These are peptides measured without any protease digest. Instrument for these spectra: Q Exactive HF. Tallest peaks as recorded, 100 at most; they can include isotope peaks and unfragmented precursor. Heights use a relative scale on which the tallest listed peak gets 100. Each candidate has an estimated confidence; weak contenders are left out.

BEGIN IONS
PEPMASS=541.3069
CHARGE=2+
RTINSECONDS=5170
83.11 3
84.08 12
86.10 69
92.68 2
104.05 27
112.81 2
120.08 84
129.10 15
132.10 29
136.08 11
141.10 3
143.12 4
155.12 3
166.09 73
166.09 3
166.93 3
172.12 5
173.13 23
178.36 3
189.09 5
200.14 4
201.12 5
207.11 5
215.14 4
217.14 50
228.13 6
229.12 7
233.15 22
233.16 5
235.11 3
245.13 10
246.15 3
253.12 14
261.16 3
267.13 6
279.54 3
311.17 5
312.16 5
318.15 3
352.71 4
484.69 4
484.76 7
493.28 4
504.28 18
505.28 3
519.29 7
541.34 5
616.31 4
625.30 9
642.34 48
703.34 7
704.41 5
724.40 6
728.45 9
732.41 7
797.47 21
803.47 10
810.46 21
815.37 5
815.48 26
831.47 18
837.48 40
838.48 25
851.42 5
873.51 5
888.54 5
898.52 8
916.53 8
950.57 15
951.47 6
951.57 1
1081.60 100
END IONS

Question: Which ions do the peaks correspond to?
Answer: y1 (166.09), y2 (267.13), y6 (724.40), y7 (837.48), y8 (950.57), b2 (245.13), b6 (728.45), b7 (815.48), b8 (916.53), b7-H2O (797.47), b8-H2O (898.52), a2 (217.14), a8 (888.54), int. LS-CO (173.13), int. ST (189.09), int. LS (201.12), int. TL (215.14), immonium L/I (86.10), immonium M (104.05), immonium F (120.08), y8 iso1 (951.57)

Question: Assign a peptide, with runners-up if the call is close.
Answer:
1. MIIRTLSTF	0.99

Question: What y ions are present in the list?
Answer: y1, y2, y6, y7 and y8.

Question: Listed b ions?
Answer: b2, b6, b7 and b8.

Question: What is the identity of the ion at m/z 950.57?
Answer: mz=950.57; ion=y8; description=the last 8 residues (IIRTLSTF), charge 1+